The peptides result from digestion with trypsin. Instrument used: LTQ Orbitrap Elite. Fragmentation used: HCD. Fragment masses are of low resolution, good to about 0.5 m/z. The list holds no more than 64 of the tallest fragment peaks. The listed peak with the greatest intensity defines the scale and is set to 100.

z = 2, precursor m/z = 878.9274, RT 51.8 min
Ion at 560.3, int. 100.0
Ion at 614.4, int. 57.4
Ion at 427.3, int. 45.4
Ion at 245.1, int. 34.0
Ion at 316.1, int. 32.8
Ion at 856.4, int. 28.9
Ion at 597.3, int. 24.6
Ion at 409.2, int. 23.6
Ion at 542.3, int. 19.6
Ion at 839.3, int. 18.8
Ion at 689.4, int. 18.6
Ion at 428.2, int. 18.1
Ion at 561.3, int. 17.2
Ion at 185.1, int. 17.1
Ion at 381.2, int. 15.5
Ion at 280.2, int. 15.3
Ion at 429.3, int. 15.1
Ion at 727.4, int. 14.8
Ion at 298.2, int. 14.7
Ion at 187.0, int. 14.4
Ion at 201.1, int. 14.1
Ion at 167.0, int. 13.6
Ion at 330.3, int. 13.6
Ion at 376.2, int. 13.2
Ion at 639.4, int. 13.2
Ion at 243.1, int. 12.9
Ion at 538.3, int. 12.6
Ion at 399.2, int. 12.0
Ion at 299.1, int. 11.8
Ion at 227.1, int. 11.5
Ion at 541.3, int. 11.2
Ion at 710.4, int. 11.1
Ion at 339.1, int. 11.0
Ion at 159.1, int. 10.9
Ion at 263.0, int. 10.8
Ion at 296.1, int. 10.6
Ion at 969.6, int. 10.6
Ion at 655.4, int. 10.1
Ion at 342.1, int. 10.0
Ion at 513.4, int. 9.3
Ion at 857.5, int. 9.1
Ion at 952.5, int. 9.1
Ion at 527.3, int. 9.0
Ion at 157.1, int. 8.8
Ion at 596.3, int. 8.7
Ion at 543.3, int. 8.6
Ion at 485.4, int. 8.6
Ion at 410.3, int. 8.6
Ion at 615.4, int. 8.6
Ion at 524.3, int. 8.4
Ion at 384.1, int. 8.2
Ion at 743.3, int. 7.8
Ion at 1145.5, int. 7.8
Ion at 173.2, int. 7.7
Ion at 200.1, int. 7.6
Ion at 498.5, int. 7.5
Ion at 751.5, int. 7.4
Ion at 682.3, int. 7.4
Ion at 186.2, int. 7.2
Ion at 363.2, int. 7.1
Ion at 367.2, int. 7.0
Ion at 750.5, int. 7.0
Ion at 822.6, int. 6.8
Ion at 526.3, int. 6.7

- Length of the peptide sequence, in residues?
  16 residues.

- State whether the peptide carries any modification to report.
  Nope.

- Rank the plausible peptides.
  DAELNAIEIVEPSLED, high, 99%

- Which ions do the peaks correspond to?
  {"y2": 263.0, "y3": 376.2, "y5": 560.3, "y6": 689.4, "b2": 187.0, "b3": 316.1, "b4": 429.3, "b5": 543.3, "b6": 614.4, "b7": 727.4, "b8": 856.4, "b9": 969.6, "y2-H2O": 245.1, "y5-H2O": 542.3, "b3-H2O": 298.2, "b5-NH3": 526.3, "b6-H2O": 596.3, "b6-NH3": 597.3, "b7-NH3": 710.4, "b8-NH3": 839.3, "b9-NH3": 952.5, "a2": 159.1, "y5 M+1": 561.3, "b6 M+1": 615.4, "b8 M+1": 857.5}

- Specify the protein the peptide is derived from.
  ABC transporter related (Ccel_3262, B8I0Z5, Ruminiclostridium cellulolyticum), residues 287 to 302.

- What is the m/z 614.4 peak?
  m/z 614.4 = b6; the first 6 residues (DAELNA), charge 1+.

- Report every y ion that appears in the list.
  y2, y3, y5 and y6.

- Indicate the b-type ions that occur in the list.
  b2, b3, b4, b5, b6, b7, b8 and b9.